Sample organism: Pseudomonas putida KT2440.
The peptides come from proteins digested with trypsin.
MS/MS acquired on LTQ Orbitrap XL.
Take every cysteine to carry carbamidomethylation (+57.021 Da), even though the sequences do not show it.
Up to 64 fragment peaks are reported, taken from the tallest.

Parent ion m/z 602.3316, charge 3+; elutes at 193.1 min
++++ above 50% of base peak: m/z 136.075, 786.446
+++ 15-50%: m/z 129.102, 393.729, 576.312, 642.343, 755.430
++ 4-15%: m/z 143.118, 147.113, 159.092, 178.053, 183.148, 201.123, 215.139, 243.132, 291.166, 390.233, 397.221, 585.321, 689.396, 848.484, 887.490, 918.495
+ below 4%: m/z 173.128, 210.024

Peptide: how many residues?
The peptide is 16 residues long.

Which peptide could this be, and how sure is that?
GLKIDDIYTPLWVSGK
Assignment confidence: 99%

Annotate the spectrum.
[(136.08, "immonium Y"), (786.45, "y7"), (129.10, "y1-H2O"), (755.43, "b7"), (393.73, "y7^2"), (576.31, "y5"), (642.34, "b6"), (291.17, "y3"), (143.12, "a2"), (159.09, "immonium W"), (887.49, "y8"), (689.40, "y6"), (390.23, "y4"), (397.22, "int(PLW)"), (918.50, "b8"), (147.11, "y1")]

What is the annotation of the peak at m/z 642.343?
For m/z 642.343, the assignment is b6: the first 6 residues (GLKIDD), charge 1+.

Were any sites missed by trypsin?
1, namely after K3.

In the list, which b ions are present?
b6, b7 and b8.